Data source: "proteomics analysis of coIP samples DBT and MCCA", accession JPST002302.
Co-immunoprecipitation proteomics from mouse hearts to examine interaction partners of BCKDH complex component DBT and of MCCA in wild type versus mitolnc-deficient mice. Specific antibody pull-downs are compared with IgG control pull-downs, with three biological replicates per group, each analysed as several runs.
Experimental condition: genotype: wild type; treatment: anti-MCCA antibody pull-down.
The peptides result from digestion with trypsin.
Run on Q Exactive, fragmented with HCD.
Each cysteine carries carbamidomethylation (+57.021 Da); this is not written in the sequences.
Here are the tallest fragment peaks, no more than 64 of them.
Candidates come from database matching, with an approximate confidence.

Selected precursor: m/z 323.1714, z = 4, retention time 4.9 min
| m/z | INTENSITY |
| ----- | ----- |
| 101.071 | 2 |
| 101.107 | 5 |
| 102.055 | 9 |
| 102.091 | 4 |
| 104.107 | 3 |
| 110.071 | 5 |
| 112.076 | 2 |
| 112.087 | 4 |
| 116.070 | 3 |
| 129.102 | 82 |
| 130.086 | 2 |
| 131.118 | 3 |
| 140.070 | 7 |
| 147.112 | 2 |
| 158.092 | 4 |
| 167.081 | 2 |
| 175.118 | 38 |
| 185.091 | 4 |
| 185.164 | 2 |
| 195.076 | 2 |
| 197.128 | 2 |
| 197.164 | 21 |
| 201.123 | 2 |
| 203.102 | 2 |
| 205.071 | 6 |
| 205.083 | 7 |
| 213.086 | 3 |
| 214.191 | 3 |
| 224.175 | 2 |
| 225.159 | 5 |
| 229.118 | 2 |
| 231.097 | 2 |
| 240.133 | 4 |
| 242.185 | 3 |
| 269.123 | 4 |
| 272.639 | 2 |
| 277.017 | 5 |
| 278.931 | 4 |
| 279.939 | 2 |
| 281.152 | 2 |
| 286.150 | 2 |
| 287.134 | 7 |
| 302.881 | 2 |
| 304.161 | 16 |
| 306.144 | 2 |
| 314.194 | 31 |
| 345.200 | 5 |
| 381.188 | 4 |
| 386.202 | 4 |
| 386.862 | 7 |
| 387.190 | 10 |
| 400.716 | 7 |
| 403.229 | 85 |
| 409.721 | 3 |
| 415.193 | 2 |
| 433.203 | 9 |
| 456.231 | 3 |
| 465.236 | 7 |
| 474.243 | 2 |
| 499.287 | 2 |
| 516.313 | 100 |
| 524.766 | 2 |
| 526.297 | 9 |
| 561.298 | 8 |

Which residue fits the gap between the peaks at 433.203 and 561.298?
The residue mass of lysine (K) is 128.095, which matches the gap of 128.095.

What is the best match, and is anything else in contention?
LQTEEKKEER
Match confidence: firm

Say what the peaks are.
101.071 is Imm-Q, 101.107 is Imm-K, 102.055 is Imm-E, 112.087 is Imm-R-NH3, 158.092 is y1-NH3, 175.118 is y1, 272.639 is y4-NH3++, 281.152 is y4++, 286.150 is y2-H2O, 287.134 is y2-NH3, 304.161 is y2, 345.200 is y5++, 400.716 is y6-H2O++, 409.721 is y6++, 415.193 is y3-H2O, 433.203 is y3, 465.236 is y7-H2O++, 474.243 is y7++, 524.766 is y8++, 561.298 is y4

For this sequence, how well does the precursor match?
The theoretical value, m/z 323.1728, yields a relative error of -4.5 ppm.